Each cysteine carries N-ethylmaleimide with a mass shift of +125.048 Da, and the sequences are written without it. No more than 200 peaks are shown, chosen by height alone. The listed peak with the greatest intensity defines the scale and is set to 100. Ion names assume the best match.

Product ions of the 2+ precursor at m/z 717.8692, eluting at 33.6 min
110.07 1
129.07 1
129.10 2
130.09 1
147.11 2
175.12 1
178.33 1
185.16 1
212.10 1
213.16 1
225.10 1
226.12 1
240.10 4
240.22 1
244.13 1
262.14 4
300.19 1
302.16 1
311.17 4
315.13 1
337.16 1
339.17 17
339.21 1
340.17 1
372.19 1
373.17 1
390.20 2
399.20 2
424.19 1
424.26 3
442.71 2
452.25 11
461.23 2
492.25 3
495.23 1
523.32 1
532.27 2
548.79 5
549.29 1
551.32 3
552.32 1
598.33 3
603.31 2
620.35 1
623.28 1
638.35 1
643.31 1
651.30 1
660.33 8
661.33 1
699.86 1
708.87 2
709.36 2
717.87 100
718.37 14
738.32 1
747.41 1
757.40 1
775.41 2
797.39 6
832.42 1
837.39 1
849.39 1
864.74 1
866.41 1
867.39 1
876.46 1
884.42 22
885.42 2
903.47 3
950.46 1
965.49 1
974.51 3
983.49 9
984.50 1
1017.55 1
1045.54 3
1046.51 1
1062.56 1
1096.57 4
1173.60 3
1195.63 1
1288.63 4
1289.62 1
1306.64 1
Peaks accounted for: 110.07 [imm H]; 129.07 [internal GA]; 129.10 [y1-H2O]; 130.09 [y1-NH3]; 147.11 [y1]; 185.16 [internal VL-CO]; 212.10 [a2]; 213.16 [internal VL]; 225.10 [internal SH]; 240.10 [b2]; 244.13 [y2-H2O]; 262.14 [y2]; 300.19 [internal LVS]; 311.17 [a3]; 315.13 [internal AQD]; 339.17 [b3]; 340.17 [b3 M+1]; 372.19 [y3-H2O]; 373.17 [y3-NH3]; 390.20 [y3]; 399.20 [y8^2]; 424.26 [a4]; 442.71 [y9^2]; 452.25 [b4]; 461.23 [y4]; 492.25 [y10^2]; 523.32 [a5]; 532.27 [y5]; 548.79 [y11^2]; 549.29 [y11^2 M+1]; 551.32 [b5]; 598.33 [y12^2]; 603.31 [y6]; 638.35 [b6]; 643.31 [y7-NH3]; 660.33 [y7]; 661.33 [y7 M+1]; 708.87 [precursor-H2O^2]; 717.87 [precursor^2]; 718.37 [precursor^2 M+1]; 747.41 [a7]; 757.40 [b7-H2O]; 775.41 [b7]; 797.39 [y8]; 832.42 [b8]; 866.41 [y9-H2O]; 867.39 [y9-NH3]; 884.42 [y9]; 885.42 [y9 M+1]; 903.47 [b9]; 965.49 [y10-H2O]; 974.51 [b10]; 983.49 [y10]; 984.50 [y10 M+1]; 1017.55 [a11]; 1045.54 [b11]; 1096.57 [y11]; 1173.60 [b12]; 1195.63 [y12]; 1288.63 [b13]; 1289.62 [b13 M+1]
Top hit: (pyro)-QQVLVSHGAAAQDK [0.99]
Modified residues: cyclisation to pyroglutamate on the N-terminus; Elemental formula: C61H99N19O21; Precursor mass error: -1.7 ppm; Intensity explained: 95%; Bonds covered: 12 of 13; Order not fixed by the main ion series: Q1-Q2

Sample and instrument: The study covers Yarrowia lipolytica and Rhodotorula toruloides. Sample details: strain: IFO0880; material: cells; method: label-free data-dependent acquisition, Orbitrap Fusion Lumos. Proteins were digested with trypsin. Precursors were fragmented using HCD.